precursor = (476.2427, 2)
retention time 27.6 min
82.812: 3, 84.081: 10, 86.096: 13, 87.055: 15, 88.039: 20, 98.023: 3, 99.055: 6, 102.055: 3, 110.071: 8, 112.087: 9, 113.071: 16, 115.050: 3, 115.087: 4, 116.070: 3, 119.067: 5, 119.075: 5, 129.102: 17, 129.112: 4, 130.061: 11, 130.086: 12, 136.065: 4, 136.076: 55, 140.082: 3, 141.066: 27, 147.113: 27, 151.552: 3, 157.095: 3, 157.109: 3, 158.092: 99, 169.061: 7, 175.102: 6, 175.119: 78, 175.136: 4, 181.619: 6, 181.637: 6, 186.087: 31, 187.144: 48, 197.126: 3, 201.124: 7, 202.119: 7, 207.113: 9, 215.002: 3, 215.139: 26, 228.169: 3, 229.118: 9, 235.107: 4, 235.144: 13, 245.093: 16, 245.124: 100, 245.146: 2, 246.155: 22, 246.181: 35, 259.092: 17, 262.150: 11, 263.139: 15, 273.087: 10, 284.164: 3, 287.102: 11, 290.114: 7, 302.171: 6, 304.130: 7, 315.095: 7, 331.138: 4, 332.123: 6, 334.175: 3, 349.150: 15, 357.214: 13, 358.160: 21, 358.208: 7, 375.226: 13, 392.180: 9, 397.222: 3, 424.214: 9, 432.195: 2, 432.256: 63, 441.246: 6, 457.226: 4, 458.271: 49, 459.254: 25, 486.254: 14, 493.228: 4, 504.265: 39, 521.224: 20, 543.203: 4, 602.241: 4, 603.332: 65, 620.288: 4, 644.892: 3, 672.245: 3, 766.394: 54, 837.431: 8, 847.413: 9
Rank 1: NAYVEEVK
Estimated confidence: 0.99
Modifications: none | Theoretical neutral mass: 950.4709 Da | Precursor error: -0.1 ppm | Share of listed intensity explained: 43% | Cleavages seen: 7 of 7 | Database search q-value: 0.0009
Marked peaks:
mz,ion
158.09,a2
603.33,y5
136.08,Imm-Y
766.39,y6
504.27,y4
246.18,y2
186.09,b2
147.11,y1
358.16,internal-VEE
521.22,internal-YVEE
129.10,y1-18
87.06,a1
349.15,b3
486.25,y4-18
357.21,y3-18
375.23,y3
130.09,y1-17
84.08,Imm-K-17
392.18,internal-YVE
837.43,y7
169.06,b2-17
302.17,y5^2
332.12,b3-17
331.14,b3-18
457.23,internal-VEEV
228.17,y2-18
334.18,internal-AYV
102.06,Imm-E

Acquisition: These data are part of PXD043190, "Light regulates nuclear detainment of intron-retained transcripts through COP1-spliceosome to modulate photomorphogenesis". Material from Arabidopsis thaliana was analysed. Sample conditions: genotype: DCS1 overexpression (YFP tag); treatment: immunoprecipitation bait DCS1 (YFP tag). Enzyme: trypsin. Instrument and fragmentation method: Orbitrap Fusion, HCD.